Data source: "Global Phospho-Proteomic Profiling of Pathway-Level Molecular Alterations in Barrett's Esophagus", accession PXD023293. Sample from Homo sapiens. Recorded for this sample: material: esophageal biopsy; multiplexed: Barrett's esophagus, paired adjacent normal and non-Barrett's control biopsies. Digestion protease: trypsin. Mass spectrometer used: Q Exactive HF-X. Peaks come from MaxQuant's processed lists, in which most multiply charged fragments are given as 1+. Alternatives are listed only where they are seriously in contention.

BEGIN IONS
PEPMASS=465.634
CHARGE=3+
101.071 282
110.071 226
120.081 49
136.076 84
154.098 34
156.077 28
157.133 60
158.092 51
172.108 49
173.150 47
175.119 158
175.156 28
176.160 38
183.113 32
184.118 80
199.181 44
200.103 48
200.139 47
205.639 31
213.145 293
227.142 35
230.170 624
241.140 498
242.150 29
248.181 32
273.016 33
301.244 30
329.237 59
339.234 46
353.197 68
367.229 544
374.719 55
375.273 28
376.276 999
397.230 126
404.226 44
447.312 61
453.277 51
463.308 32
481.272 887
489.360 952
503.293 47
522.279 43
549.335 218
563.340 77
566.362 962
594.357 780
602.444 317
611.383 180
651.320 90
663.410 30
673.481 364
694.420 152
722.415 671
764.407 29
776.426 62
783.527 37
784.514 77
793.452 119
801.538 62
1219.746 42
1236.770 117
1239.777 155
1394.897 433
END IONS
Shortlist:
#1 [TMT6plex]-HNIQALLK[TMT6plex] (confidence 0.99)
Chemical formula: C58[13C]8H113N15[15N]2O15 | Matched intensity: 79% | From protein: cAMP-dependent protein kinase type I-alpha regulatory subunit (PRKAR1A, P10644) | Location: 25-32 | Neutral mass: 1393.880 Da | Order not fixed by the main ion series: none
Identified fragments: 101.071 imm. Q, 110.071 imm. H, 172.108 internal-QA-CO, 184.118 b(1)²⁺, 200.103 internal-QA, 230.170 intact tag, 241.140 b(2)²⁺, 242.150 internal-IQ, 339.234 a(1), 353.197 b(4)-NH3²⁺, 367.229 b(1), 376.276 y(1), 397.230 b(5)²⁺, 453.277 a(2), 481.272 b(2), 489.360 y(2), 566.362 a(3), 594.357 b(3), 602.444 y(3), 673.481 y(4), 694.420 a(4), 722.415 b(4), 776.426 b(5)-NH3, 784.514 y(5)-NH3, 793.452 b(5), 801.538 y(5), 1394.897 precursor